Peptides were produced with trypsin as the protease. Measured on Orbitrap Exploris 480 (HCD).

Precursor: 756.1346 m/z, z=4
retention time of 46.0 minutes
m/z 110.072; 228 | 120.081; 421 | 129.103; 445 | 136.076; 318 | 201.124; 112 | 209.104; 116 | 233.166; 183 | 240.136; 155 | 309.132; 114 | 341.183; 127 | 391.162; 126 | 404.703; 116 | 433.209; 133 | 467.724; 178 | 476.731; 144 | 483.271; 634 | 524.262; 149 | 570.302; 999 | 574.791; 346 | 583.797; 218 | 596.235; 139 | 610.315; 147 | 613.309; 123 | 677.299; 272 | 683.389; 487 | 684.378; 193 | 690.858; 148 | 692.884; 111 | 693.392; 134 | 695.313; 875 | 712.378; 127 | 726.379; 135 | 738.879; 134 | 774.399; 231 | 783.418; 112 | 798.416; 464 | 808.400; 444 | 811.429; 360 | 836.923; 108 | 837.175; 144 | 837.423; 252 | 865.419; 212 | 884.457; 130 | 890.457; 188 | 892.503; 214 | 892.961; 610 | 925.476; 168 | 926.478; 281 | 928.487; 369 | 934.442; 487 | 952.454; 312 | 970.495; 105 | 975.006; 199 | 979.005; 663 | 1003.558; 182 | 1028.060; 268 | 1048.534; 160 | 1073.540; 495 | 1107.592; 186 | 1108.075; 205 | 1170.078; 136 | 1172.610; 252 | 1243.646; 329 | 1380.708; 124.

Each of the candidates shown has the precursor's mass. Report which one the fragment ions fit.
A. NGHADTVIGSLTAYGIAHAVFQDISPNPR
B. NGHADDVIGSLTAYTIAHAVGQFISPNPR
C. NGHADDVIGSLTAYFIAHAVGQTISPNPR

Choose A, NGHADTVIGSLTAYGIAHAVFQDISPNPR. Matching b and y ions: 28 for A, 5 for B and 5 for C.

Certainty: 0.90
Peak identities: immonium H 110.072, immonium F 120.081, immonium Y 136.076, TV internal 201.124, HA internal 209.104, b_3 309.132, FQD internal 391.162, b_8^2 404.703, b_9^2 433.209, b_10-H2O^2 467.724, b_10^2 476.731, y_4 483.271, b_11-H2O^2 524.262, y_5 570.302, b_12-H2O^2 574.791, b_12^2 583.797, b_13-H2O^2 610.315, b_7-H2O 677.299, y_6 683.389, y_12^2 690.858, b_7 695.313, y_13^2 726.379, y_14-NH3^2 774.399, y_7 798.416, b_8 808.400, y_15^2 811.429, a_9 837.423, b_9 865.419, y_16-NH3^2 884.457, y_16^2 892.961, b_19^2 925.476, y_8 926.478, y_17^2 928.487, b_10-H2O 934.442, b_10 952.454, y_18-NH3^2 970.495, b_20^2 975.006, y_18^2 979.005, b_21^2 1048.534, y_9 1073.540, b_23^2 1170.078, y_10 1172.610, y_11 1243.646, y_12 1380.708